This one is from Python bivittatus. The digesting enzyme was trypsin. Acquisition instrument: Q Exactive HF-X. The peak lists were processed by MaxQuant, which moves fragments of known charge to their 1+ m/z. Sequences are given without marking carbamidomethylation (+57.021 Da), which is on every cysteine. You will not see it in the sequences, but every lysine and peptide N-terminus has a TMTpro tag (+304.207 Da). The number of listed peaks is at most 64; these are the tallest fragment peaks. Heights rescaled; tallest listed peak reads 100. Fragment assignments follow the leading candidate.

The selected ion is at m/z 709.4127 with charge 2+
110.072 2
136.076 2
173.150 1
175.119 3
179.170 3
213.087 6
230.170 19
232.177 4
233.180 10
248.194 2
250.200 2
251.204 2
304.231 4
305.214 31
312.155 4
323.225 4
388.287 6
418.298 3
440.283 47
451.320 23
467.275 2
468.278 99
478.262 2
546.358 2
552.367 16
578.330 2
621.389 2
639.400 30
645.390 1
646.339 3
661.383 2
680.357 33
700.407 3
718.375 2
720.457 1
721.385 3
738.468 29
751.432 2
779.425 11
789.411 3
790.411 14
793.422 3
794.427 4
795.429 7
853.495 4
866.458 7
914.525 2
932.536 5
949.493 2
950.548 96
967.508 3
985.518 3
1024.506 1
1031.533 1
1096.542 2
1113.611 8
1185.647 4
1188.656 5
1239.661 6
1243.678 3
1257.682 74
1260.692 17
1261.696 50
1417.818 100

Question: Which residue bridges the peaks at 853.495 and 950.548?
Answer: Measured gap 97.053 versus residue mass 97.053: a match to proline (P).

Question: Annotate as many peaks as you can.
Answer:
- 451.320: y1 +K
- 552.367: y2 +T
- 639.400: y3 +S
- 738.468: y4 +V
- 853.495: y5 +D
- 950.548: y6 +P
- 468.278: b1 +Y
- 680.357: b3 +PD
- 779.425: b4 +V
- 866.458: b5 +S
- 967.508: b6 +T
- 621.389: y3-H2O
- 720.457: y4-H2O
- 932.536: y6-H2O
- 949.493: b6-H2O
- 440.283: a1
- 751.432: a4
- 700.407: prec-H2O²⁺
- 1417.818: prec
- 213.087: int. PD
- 312.155: int. PDV
- 136.076: immonium Y
- 305.214: intact tag

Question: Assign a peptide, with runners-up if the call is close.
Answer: YPDVSTK (very high)